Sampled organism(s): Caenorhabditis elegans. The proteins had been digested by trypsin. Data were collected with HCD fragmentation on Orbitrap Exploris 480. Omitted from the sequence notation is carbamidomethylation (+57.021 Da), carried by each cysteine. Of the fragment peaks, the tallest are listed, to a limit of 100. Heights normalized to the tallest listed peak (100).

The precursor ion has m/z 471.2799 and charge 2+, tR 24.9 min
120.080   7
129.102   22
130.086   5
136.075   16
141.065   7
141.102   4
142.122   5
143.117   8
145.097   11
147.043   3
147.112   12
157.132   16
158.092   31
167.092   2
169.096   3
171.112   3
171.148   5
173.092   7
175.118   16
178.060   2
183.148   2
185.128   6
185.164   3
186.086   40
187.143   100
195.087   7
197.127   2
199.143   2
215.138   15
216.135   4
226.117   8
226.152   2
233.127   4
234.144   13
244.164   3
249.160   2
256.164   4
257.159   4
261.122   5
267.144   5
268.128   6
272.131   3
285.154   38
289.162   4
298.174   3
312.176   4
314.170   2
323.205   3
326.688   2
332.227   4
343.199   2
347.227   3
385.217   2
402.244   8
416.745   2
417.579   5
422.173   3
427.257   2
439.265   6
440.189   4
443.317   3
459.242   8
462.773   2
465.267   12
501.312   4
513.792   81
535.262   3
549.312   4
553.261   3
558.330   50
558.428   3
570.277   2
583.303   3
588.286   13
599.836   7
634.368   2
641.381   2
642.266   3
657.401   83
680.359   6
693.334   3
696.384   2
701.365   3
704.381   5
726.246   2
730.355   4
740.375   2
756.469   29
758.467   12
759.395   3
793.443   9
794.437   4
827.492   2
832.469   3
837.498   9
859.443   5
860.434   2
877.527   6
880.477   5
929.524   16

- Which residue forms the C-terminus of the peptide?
  R, arginine.

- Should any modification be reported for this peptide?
  No modification to report.

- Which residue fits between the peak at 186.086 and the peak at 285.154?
  A difference of 99.068 is observed; it matches valine (V), residue mass 99.068.

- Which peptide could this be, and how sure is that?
  NAVVGVINR - high

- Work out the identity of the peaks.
  158.092 -> a(2), 175.118 -> y(1), 186.086 -> b(2), 256.164 -> internal VVG, 257.159 -> a(3), 267.144 -> b(3)-H2O, 268.128 -> b(3)-NH3, 272.131 -> y(2)-NH3, 285.154 -> b(3), 289.162 -> y(2), 385.217 -> y(3)-NH3, 402.244 -> y(3), 501.312 -> y(4), 558.330 -> y(5), 657.401 -> y(6), 756.469 -> y(7)

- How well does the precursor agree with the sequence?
  The m/z calculates to 471.2800, so the error is -0.2 ppm.

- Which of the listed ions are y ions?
  y1, y2, y3, y4, y5, y6 and y7.